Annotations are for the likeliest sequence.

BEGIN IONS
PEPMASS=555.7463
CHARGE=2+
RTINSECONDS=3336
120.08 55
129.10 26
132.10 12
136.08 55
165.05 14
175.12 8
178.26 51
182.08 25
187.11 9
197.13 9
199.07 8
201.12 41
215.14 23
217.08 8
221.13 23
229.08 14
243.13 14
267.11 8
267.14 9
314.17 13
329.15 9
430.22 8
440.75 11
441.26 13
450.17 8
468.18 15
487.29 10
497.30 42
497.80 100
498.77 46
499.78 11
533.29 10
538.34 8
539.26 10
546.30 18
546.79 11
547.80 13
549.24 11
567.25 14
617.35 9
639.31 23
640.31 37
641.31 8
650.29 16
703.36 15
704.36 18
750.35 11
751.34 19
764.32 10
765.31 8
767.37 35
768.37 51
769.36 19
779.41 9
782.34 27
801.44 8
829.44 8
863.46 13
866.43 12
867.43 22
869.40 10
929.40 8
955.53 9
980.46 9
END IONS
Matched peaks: 182.08 (y1 +Y), 329.15 (y2 +F), 267.11 (b2 +HE), 468.18 (b4 +NS), 567.25 (b5 +V), 782.34 (b7 +TN), 929.40 (b8 +F), 450.17 (b4-H2O), 549.24 (b5-H2O), 650.29 (b6-H2O), 764.32 (b7-H2O), 765.31 (b7-NH3), 120.08 (imm F), 136.08 (imm Y)
Call: HENSVTNFY [0.99]
Mods: none | Calculated monoisotopic mass: 1109.4778 Da | Precursor mass error: +0.2 ppm | Share of listed intensity explained: 22% | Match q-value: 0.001 | Protein match: Histone-lysine N-methyltransferase NSD3 (NSD3, Q9BZ95) | Location: 1192-1200 | Protein's organism: Homo sapiens | Stretches of unproven order: H1-E2, N3-S4, T6-N7

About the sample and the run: The sample comes from Homo sapiens. Conditions of this sample: clinical group: acute myeloid leukemia; extract: HLA-bound peptides (immunoprecipitation). No protease digestion was performed before the peptides were measured. Frag. method: HCD.